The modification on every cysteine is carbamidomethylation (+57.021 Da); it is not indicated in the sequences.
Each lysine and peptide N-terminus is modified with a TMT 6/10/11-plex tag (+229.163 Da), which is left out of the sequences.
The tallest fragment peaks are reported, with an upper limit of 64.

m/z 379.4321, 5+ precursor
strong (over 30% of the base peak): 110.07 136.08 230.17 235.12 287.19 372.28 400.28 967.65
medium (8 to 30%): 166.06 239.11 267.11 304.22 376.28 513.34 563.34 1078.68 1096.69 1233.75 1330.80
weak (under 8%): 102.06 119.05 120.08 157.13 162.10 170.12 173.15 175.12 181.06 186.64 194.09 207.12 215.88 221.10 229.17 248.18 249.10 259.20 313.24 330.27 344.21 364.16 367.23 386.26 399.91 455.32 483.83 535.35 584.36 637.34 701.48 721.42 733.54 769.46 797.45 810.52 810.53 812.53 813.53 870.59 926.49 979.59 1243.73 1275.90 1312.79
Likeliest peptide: GIYPHEPKHK (near certain)
PTMs: only the fixed ones; Calculated mass: 1892.1241 Da; Precursor mass error: +0.0 ppm; Explained intensity: 85%; Cleavages seen: 9 of 9; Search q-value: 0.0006; From protein: Pescadillo homolog (PES1, O00541); Protein positions: 42-51; Stretches of unproven order: none
Explained peaks: imm. E at 102.06; imm. H at 110.07; imm. Y at 136.08; internal-PH-CO at 207.12; intact tag at 230.17; internal-PH at 235.12; internal-HE-CO at 239.11; internal-HE-H2O at 249.10; a1 at 259.20; internal-HE at 267.11; b1 at 287.19; internal-PHE at 364.16; a2 at 372.28; y1 at 376.28; b2 at 400.28; internal-PK at 455.32; y2 at 513.34; a3 at 535.35; b3 at 563.34; internal-EPK at 584.36; internal-HEPK at 721.42; a5 at 769.46; b5 at 797.45; y3 at 870.59; b6 at 926.49; y4 at 967.65; y5-H2O at 1078.68; y5 at 1096.69; y6 at 1233.75; y7-H2O at 1312.79; y7 at 1330.80

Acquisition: Origin (species): Homo sapiens. Recorded for this sample: strain: iPSC line with NKX2-1 GFP and SFTPC tdTomato reporters; material: iPSC-derived alveolar epithelial type 2 cells; genotype: doxycycline-inducible KRAS G12D in AAVS1; extract: whole proteome; tmt mix: doxycycline vs vehicle. The digesting enzyme was trypsin. Spectra from Q Exactive HF-X. The peak lists were processed by MaxQuant, which moves fragments of known charge to their 1+ m/z.